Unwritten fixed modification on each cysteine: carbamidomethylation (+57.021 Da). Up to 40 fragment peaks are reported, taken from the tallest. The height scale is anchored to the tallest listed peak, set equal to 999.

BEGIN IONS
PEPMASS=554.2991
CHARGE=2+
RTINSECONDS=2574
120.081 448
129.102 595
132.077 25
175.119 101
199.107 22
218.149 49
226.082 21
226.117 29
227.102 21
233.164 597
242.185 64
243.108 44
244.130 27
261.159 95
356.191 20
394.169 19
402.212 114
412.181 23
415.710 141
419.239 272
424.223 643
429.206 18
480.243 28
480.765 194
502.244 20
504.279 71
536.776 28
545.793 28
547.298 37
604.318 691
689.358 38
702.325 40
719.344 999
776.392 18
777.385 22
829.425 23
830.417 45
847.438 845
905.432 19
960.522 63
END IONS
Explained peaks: 175.12: y1 +R; 419.24: y3 +PF; 547.30: y4 +Q; 604.32: y5 +G; 719.34: y6 +D; 847.44: y7 +K; 424.22: y7²⁺; 960.52: y8 +L; 480.77: y8²⁺; 261.16: b2 +FL; 504.28: b4 +KD; 689.36: b6 +GQ; 402.21: y3-NH3; 702.33: y6-NH3; 829.43: y7-H2O; 830.42: y7-NH3; 415.71: y7-NH3²⁺; 244.13: b4-NH3²⁺; 233.16: a2; 226.12: QP internal; 242.19: LK internal; 429.21: KDGQ internal; 120.08: immonium F
Peptide call: FLKDGQPFR
ID confidence: high, 99%
Other candidates: n/a
Chemical formula: C52H78N14O13
Mass error: -3.3 ppm
Bonds covered: 7 of 8
Organism: Homo sapiens

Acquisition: The sample was obtained from Homo sapiens. MS2 fragmentation method: HCD.